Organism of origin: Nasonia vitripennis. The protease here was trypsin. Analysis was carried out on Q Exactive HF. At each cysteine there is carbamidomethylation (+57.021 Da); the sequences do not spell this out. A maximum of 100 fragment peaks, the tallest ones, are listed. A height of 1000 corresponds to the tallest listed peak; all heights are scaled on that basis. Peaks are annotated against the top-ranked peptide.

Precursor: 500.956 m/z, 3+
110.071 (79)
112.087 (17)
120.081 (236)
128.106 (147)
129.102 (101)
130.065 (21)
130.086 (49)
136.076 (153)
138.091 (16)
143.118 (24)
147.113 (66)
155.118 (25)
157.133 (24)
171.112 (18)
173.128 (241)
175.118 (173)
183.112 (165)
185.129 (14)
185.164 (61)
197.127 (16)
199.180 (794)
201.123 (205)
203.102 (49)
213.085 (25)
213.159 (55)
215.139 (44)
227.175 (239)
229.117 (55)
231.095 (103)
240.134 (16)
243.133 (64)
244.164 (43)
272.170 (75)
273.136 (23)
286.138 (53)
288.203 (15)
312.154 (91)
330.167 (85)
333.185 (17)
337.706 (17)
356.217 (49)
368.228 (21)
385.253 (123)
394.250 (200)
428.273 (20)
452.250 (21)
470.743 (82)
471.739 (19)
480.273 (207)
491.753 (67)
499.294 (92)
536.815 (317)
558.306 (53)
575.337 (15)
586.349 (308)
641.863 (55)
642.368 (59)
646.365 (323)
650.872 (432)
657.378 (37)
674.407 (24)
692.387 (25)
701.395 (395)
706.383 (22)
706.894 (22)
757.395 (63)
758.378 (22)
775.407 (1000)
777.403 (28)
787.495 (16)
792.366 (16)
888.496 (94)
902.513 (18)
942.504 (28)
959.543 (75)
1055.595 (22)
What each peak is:
ion	m/z
imm. R-NH3	112.087
imm. F	120.081
internal LG-CO	143.118
internal LG	171.112
a2	173.128
y1	175.118
b2-H2O	183.112
internal VL-CO	185.164
b2	201.123
internal TE-CO	203.102
internal TE-H2O	213.085
internal VL	213.159
internal EV	229.117
internal TE	231.095
y2	272.170
internal LGD	286.138
b3-H2O	312.154
b3	330.167
y5 2+	337.706
y6 2+	394.250
y3	428.273
y8 2+	480.273
y9 2+	536.815
y4-NH3	558.306
y4	575.337
y10 2+	586.349
y11-H2O 2+	641.863
y11-NH3 2+	642.368
y11 2+	650.872
y5-NH3	657.378
y5	674.407
y12-H2O 2+	692.387
y12 2+	701.395
y6	787.495
y7	902.513
y8-NH3	942.504
y8	959.543
Peptide candidates:
- VTEVLGDIVFRPR (99%)
Modifications: none
Chemical formula: C68H113N19O19
Bond coverage: 12 of 12
From protein: Mitochondrial-processing peptidase subunit alpha (100120518, A0A7M6W5R0)
Residues: 170-182
Species: Nasonia vitripennis
Precursor neutral mass: 1499.846 Da
Order not shown by the fragments: none